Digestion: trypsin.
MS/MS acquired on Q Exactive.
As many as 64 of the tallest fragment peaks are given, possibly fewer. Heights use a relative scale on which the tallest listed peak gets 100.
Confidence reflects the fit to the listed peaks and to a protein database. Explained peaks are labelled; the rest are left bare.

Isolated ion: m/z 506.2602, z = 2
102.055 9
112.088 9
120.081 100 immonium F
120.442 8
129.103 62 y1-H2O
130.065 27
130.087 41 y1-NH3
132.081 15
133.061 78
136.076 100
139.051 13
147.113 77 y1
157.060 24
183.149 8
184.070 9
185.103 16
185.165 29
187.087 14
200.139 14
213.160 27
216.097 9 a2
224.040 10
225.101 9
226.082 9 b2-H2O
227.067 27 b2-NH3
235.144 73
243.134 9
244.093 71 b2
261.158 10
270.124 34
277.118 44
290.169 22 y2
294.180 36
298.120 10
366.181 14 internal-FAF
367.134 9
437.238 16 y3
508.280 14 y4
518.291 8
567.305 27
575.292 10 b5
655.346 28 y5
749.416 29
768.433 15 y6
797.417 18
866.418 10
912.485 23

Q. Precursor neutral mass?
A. Take the m/z, subtract 1.00728, multiply what remains by 2, and you get 1010.506 Da.

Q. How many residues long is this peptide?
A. Length: 8 residues.

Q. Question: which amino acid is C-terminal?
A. Lysine, written K.

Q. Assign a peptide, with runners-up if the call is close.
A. DQIFAFE[Methyl]K
Probability correct: 0.90
Alternative assignments: n/a

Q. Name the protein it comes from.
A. Probable dual-specificity RNA methyltransferase RlmN (rlmN, O34617), residues 320 to 327.

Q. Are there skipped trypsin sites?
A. Zero.

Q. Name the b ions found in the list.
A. b2 and b5.